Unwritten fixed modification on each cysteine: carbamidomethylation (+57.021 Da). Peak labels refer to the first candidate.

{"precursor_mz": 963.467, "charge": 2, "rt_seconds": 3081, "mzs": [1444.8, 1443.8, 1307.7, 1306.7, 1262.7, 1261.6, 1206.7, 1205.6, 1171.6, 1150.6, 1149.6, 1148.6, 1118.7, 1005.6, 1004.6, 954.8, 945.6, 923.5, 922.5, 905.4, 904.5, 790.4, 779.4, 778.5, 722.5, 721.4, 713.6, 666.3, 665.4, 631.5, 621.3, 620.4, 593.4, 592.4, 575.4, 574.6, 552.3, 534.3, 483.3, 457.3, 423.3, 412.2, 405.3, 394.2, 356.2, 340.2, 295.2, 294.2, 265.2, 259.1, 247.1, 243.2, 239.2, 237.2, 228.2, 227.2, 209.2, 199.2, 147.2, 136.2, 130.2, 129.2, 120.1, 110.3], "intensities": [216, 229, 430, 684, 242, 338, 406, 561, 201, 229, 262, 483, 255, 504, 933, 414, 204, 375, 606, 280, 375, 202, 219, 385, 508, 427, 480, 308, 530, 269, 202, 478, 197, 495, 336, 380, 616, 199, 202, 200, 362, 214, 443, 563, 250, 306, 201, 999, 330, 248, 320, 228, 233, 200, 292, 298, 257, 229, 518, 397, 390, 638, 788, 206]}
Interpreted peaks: 147.2: y1 +K | 294.2: y2 +F | 423.3: y3 +E | 552.3: y4 +E | 665.4: y5 +L | 778.5: y6 +L | 1004.6: y8 +PE | 1118.7: y9 +N | 1205.6: y10 +S | 1306.7: y11 +T | 1443.8: y12 +H | 722.5: y12++ | 265.2: b2 +YT | 412.2: b3 +F | 483.3: b4 +A | 620.4: b5 +H | 721.4: b6 +T | 922.5: b8 +SN | 1148.6: b10 +PE | 1261.6: b11 +L | 631.5: b11++ | 129.2: y1-H2O | 534.3: y4-H2O | 247.1: b2-H2O | 394.2: b3-H2O | 790.4: b7-H2O | 904.5: b8-H2O | 237.2: a2 | 592.4: a5 | 954.8: precursor-H2O++ | 110.3: immonium H | 120.1: immonium F | 621.3: b5 iso1 | 779.4: y6 iso1 | 923.5: b8 iso1 | 1005.6: y8 iso1 | 1149.6: b10 iso1 | 1206.7: y10 iso1 | 1262.7: b11 iso1 | 1307.7: y11 iso1 | 1444.8: y12 iso1
What it could be: {"YTFAHTSNPELLEEFK": 0.99}
Intensity explained: 72%
Cleavages seen: 13 of 15
Neutral mass: 1924.919 Da
Order not shown by the fragments: Y1-T2, P9-E10

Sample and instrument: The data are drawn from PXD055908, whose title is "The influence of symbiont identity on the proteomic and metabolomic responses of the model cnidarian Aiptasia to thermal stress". Sampled organism(s): Exaiptasia diaphana. Sample conditions: material: host tissue fraction (symbionts removed). Digestion: trypsin. MS/MS on Orbitrap Fusion Lumos, fragmentation by HCD. Fragment tolerance: 0.5 m/z.